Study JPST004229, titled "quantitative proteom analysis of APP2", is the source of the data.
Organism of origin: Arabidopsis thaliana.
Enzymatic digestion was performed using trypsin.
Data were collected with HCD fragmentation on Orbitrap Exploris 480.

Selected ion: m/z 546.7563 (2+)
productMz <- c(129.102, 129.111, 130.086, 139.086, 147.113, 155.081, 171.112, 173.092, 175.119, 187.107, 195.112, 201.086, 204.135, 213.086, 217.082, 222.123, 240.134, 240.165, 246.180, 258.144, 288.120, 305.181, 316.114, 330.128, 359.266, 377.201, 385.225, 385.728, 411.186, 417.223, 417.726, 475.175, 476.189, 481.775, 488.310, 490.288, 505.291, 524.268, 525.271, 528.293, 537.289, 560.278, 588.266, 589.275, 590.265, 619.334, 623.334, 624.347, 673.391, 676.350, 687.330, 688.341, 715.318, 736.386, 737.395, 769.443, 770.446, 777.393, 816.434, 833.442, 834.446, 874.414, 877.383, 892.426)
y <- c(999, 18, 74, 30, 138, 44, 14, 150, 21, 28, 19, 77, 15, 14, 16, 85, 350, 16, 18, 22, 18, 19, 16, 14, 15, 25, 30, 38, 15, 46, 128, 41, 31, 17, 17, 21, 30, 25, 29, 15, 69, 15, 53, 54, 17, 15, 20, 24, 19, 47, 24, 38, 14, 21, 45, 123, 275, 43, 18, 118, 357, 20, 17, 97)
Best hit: AEDTGELTEK
Conf.: 0.99
Modifications: none | Chemical formula: C44H73N11O21 | Mass error: -0.2 ppm | Bond coverage: 7 of 9 | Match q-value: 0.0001 | Precursor neutral mass: 1091.498 Da | Stretches of unproven order: A1-E2, T8-E9
Explained peaks: 147.113: y1, 377.201: y3, 490.288: y4, 619.334: y5, 676.350: y6, 777.393: y7, 892.426: y8, 201.086: b2, 316.114: b3, 129.102: y1-H2O, 130.086: y1-NH3, 258.144: y2-H2O, 874.414: y8-H2O, 173.092: a2, 288.120: a3
Another precursor seems to contribute: EKPTM(ox)ELVK (2+), giving 246.180: y2, 359.266: y3, 488.310: y4, 736.386: y6, 833.442: y7